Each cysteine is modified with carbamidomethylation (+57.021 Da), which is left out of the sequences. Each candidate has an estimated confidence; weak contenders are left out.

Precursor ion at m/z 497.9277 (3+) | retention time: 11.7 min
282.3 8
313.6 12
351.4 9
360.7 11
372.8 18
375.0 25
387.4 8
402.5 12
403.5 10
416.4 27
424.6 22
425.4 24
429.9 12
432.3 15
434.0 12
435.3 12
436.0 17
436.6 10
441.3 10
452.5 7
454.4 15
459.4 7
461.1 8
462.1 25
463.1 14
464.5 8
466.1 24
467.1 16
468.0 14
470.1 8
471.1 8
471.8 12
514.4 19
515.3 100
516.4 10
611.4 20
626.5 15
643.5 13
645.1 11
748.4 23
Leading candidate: ADR(+10)EEHTQPK(+8)PR(+10) (confidence 65%)
Observed mass: 1490.761 Da
Peaks accounted for:
282.3 → y2
515.3 → y4
643.5 → y5
372.8 → y6++
441.3 → y7++
611.4 → b5
748.4 → b6
375.0 → b6++
425.4 → b7++
464.5 → b4-H2O
516.4 → y4 iso1

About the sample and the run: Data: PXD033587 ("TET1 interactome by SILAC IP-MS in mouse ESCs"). Species: Mus musculus. The study asks whether TET1 has catalytic activity-independent functions at bivalent genes in mouse embryonic stem cells by mapping its protein interactome. FLAG-tagged TET1 immunoprecipitates were compared with empty-vector immunoprecipitates by SILAC, in two label-swapped biological replicates. The sample: material: embryonic stem cells; silac mix: empty vector IP (light) vs Tet1 FLAG IP (heavy). Enzyme used for proteolysis: trypsin. The instrument in this experiment was LTQ Orbitrap Velos; ions were fragmented by CID. Fragments were measured at unit resolution, so match them within 0.5 m/z.